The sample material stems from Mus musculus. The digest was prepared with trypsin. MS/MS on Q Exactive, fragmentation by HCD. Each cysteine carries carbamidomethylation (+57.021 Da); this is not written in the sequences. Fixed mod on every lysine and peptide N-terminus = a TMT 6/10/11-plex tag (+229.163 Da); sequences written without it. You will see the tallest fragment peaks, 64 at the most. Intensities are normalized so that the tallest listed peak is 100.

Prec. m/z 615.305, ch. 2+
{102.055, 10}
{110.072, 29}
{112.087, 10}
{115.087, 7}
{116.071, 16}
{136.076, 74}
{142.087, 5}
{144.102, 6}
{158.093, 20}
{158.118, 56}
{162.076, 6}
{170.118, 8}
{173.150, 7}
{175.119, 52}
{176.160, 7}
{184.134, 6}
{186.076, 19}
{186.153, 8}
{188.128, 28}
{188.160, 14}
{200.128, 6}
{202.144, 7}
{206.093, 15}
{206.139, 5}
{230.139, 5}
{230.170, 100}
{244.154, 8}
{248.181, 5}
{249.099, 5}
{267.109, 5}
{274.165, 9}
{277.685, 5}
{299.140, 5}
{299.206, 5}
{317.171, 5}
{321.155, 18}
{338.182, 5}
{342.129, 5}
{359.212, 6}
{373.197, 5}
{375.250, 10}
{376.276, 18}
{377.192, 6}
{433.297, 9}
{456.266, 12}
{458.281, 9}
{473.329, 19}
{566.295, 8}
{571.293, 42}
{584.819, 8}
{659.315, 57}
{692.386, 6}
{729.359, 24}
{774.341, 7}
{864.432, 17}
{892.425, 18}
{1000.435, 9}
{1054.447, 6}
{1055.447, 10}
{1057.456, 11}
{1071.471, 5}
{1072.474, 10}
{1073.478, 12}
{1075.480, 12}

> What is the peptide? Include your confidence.
  PEDTGYYR (95%)

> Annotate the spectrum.
- y1+, 175.119
- y2+, 338.182
- y5+, 659.315
- y6+, 774.341
- b2+, 456.266
- b3+, 571.293
- b5+, 729.359
- b6+, 892.425
- y1-NH3+, 158.093
- y2-NH3+, 321.155
- a6+, 864.432
- E immonium, 102.055
- R-NH3 immonium, 112.087
- Y immonium, 136.076
- tag ion, 230.170

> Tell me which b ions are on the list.
b2, b3, b5 and b6.

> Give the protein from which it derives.
Titin (Ttn, A2ASS6), residues 33648 to 33655.

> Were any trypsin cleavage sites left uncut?
None present.

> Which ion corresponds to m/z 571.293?
What appears at m/z 571.293 is b3+, namely the first 3 residues (PED), charge 1+.